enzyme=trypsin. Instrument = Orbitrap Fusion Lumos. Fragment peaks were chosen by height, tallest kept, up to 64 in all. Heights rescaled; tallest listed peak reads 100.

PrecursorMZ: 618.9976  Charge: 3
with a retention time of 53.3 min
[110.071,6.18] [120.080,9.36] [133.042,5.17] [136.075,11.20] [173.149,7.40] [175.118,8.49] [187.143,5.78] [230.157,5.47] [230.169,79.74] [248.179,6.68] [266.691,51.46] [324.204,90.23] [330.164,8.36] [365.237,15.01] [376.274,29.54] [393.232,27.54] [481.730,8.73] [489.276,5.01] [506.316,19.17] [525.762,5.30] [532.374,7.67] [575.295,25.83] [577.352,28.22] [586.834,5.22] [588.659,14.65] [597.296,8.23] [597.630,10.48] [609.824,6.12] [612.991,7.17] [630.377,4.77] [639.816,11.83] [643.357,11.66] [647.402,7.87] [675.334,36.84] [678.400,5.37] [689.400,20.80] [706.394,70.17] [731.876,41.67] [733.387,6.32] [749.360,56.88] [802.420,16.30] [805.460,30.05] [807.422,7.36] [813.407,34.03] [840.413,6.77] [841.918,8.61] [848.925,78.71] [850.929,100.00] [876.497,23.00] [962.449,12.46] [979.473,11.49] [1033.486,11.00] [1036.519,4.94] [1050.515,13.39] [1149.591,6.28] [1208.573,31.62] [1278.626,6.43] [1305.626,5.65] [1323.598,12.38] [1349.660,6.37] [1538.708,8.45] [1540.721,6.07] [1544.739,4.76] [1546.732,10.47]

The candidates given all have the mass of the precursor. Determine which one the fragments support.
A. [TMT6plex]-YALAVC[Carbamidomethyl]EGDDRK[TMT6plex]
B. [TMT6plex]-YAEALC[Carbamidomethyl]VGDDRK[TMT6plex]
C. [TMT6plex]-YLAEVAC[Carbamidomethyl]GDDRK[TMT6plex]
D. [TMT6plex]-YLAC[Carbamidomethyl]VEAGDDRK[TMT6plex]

C, i.e. [TMT6plex]-YLAEVAC[Carbamidomethyl]GDDRK[TMT6plex]. Tally of matched b and y ions: 13 for A, 10 for B, 24 for C and 16 for D.

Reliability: 99%
Peak annotations: y3^2 at 324.20, intact tag at 230.17, b4 at 706.39, y2^2 at 266.69, y11^2 at 731.88, y10^2 at 675.33, b9 at 1208.57, b5 at 805.46, y1 at 376.27, b3 at 577.35, b1 at 393.23, y8^2 at 575.30, b6 at 876.50, b2 at 506.32, y5-NH3 at 802.42, a1 at 365.24, y7 at 1050.52, y6-NH3 at 962.45, b10 at 1323.60, y9^2 at 639.82, y6 at 979.47, imm(Y) at 136.08, y7-NH3 at 1033.49, y6-NH3^2 at 481.73, y3 at 647.40, y2 at 532.37, precursor-H2O^3 at 612.99, y9 at 1278.63, y10 at 1349.66, y8 at 1149.59, a4 at 678.40, y7^2 at 525.76, imm(C(cam)) at 133.04, b7 at 1036.52, y3-NH3 at 630.38